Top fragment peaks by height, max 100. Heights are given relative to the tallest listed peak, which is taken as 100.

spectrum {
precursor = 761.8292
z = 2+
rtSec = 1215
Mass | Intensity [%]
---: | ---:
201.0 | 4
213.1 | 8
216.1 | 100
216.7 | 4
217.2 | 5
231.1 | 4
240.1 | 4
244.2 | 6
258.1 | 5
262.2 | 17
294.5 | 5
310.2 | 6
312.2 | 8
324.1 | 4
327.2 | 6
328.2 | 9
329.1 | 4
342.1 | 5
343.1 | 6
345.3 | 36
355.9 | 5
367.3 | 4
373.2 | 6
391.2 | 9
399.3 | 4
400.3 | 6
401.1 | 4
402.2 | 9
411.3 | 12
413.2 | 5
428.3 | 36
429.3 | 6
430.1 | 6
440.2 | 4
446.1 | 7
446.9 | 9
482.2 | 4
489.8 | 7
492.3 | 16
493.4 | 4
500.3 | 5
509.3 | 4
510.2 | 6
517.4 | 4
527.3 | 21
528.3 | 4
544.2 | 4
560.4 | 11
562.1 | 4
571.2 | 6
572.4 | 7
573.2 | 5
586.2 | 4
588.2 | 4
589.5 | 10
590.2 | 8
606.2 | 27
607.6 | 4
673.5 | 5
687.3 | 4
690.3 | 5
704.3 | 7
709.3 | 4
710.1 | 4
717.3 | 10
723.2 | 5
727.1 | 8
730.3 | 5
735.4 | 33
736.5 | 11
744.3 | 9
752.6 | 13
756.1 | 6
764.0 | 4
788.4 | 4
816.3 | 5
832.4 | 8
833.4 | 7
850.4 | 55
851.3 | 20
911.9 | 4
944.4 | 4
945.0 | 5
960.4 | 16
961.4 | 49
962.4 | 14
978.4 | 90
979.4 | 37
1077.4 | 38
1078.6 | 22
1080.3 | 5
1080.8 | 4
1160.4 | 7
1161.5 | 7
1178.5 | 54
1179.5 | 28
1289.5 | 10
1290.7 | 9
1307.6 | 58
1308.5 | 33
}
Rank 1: SQETVQDENTEDK
P(correct): 0.99
Could also be: none found
Molecular formula: C59H95N17O30; Calculated monoisotopic mass: 1521.6431 Da; Precursor mass error: +0.5 ppm; Intensity explained: 70%; Cleavages seen: 10 of 12; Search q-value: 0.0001; Observed mass: 1521.644 Da; Residues whose order the peaks leave open: S1-Q2, D12-K13
Peak annotations: 216.1: b2 | 978.4: y8 | 1307.6: y11 | 850.4: y7 | 1178.5: y10 | 961.4: y8-NH3 | 1077.4: y9 | 979.4: y8+i | 345.3: b3 | 428.3: b4-H2O | 735.4: y6 | 1308.5: y11+i | 1179.5: y10+i | 606.2: y5 | 1078.6: y9+i | 527.3: b5-H2O | 851.3: y7+i | 262.2: y2 | 492.3: y4 | 960.4: y8-H2O | 962.4: y8-NH3+i | 736.5: y6+i | 1289.5: y11-H2O | 717.3: y6-H2O | 328.2: b3-NH3 | 391.2: y3 | 832.4: y7-H2O | 489.8: y8^2 | 327.2: b3-H2O | 244.2: y2-H2O | 373.2: y3-H2O | 788.4: b7 | 493.4: y4+i | 517.4: a5

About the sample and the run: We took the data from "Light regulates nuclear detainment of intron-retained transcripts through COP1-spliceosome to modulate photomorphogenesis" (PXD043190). Source species: Arabidopsis thaliana. Enzyme used for proteolysis: trypsin. For these measurements the instrument was Orbitrap Fusion and fragmentation was done by HCD. Fragments were measured at unit resolution, so match them within 0.5 m/z.